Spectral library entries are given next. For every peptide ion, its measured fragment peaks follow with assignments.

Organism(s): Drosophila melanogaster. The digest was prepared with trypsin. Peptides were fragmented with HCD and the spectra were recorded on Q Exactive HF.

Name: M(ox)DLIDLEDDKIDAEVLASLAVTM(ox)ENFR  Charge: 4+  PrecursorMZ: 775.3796
214.125=80
254.150=313 [internal-LAS-H2O]
263.070=259 [b2]
272.161=178 [internal-LAS]
303.472=999
303.513=111
316.117=80 [internal-DAE]
376.154=691 [b3]
461.245=159 [a4]
489.241=237 [b4]
565.276=273 [y4]
604.270=156 [b5]
648.316=125 [y5-CH4SO]
712.308=274 [y5]
713.322=93
717.347=149 [b6]
731.341=104
735.368=107
749.356=430 [y6-CH4SO]
750.370=105
752.857=142
754.376=141
769.410=99
813.360=887 [y6]
816.871=545 [b14++]
817.858=120
846.401=157 [b7]
848.427=396 [y7-CH4SO]
866.405=358 [b15++]
912.427=749 [y7]
919.463=581 [y8-CH4SO]
983.466=892 [y8]
1096.542=119 [y9]
1128.519=98
1144.504=151
1183.575=147 [y10]
1243.561=127
1356.647=172
1632.713=161 [b14]
Confidence: high